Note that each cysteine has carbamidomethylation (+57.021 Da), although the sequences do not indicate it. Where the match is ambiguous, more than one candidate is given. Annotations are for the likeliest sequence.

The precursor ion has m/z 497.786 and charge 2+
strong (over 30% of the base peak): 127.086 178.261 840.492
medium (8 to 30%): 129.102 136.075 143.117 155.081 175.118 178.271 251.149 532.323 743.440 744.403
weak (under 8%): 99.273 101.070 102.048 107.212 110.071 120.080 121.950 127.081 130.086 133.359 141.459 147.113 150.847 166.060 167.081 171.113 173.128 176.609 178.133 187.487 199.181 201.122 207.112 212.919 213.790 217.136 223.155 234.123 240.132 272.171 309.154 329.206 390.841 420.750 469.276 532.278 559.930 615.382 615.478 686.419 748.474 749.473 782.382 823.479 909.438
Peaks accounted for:
mz,ion
175.118,y1 +R
615.382,y5
686.419,y6 +A
743.440,y7 +G
840.492,y8 +P
420.750,y8++
469.276,y9++ +P
155.081,b2 +GP
309.154,b4 +PG
234.123,b3-H2O
127.086,a2
143.117,internal AV-CO
171.113,internal AV
Candidate peptides:
* GPPGAVEVIR | confident
Mods: none
Bond coverage: 6 of 9
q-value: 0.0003
From protein: Neurexin-2 (NRXN2, A0A096NQ40)
Protein positions: 1622-1631
Neutral mass: 993.557 Da

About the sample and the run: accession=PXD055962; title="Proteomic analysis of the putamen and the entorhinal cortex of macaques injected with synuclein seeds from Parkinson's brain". Experimental condition: organism: Papio (baboon). Peptides were generated by digestion with trypsin. Instrument: Orbitrap Fusion Lumos; fragmentation: HCD.